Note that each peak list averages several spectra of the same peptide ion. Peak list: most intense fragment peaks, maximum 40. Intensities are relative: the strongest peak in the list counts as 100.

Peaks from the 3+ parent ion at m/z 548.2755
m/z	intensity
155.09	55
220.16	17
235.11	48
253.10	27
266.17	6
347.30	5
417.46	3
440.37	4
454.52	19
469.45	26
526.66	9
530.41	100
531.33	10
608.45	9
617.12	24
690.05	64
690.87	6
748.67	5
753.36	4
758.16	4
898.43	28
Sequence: M(ox)VQEHSGLHVQPHK
Posterior probability: 60%
Competing matches: none
Annotation:
m/z 608.45: y5
m/z 898.43: b8
m/z 266.17: y2-H2O
m/z 690.05: y12-H2O²⁺
m/z 347.30: a3

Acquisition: Sample from Zea mays. The method of fragmentation was HCD. Fragment tolerance: 0.5 m/z.